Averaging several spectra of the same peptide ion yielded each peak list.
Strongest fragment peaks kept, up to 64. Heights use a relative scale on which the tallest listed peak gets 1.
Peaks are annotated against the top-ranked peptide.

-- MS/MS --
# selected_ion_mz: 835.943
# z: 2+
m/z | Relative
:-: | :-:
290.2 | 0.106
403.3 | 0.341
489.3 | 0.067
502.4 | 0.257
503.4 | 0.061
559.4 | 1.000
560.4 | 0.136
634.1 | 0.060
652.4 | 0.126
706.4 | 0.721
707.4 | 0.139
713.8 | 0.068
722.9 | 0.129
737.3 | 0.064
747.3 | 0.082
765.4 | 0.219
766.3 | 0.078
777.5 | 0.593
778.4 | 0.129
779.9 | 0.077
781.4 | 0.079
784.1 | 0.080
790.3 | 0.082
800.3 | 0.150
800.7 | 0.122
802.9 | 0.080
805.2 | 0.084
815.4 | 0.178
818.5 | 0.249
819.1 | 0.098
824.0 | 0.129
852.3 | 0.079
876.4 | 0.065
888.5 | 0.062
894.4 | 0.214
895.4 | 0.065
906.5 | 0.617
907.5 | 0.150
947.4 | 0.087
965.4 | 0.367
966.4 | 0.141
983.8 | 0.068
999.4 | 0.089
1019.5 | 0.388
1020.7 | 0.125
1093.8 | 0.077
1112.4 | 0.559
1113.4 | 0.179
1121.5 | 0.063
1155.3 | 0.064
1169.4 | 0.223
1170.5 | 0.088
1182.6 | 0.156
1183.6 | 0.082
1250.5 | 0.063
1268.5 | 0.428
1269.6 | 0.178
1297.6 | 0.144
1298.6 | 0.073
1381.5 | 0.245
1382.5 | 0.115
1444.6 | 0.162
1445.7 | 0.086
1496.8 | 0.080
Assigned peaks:
- y2 +DR, 290.2
- y3 +L, 403.3
- y4 +V, 502.4
- y5 +G, 559.4
- y6 +F, 706.4
- y7 +A, 777.5
- y8 +E, 906.5
- y9 +L, 1019.5
- y10 +Y, 1182.6
- y11 +D, 1297.6
- y12 +F, 1444.6
- y12^2+, 722.9
- b4, 489.3
- b5 +Y, 652.4
- b6 +L, 765.4
- b7 +E, 894.4
- b8 +A, 965.4
- b9 +F, 1112.4
- b10 +G, 1169.4
- b11 +V, 1268.5
- b12 +L, 1381.5
- b13 +D, 1496.8
- y8-H2O, 888.5
- y12-H2O^2+, 713.8
- b5-H2O, 634.1
- b6-H2O, 747.3
- b7-H2O, 876.4
- b8-H2O, 947.4
- b11-H2O, 1250.5
- a6, 737.3
- y4 M+1, 503.4
- y5 M+1, 560.4
- y6 M+1, 707.4
- b6 M+1, 766.3
- y7 M+1, 778.4
- b7 M+1, 895.4
- y8 M+1, 907.5
- b8 M+1, 966.4
- b9 M+1, 1113.4
- b10 M+1, 1170.5
- y10 M+1, 1183.6
- b11 M+1, 1269.6
- y11 M+1, 1298.6
- b12 M+1, 1382.5
- y12 M+1, 1445.7
Hits:
  LLFDYLEAFGVLDR: 99%
Calculated mass: 1669.8716 Da | Backbone bonds with an ion: 12 of 13 | From protein: Histidine--tRNA ligase, mitochondrial (hts1, O43011) | Protein's organism: Schizosaccharomyces pombe | Order not shown by the fragments: none

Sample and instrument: Organism(s): Schizosaccharomyces pombe. Peptides were fragmented with CID. Expect fragment mass errors of up to 0.5 m/z.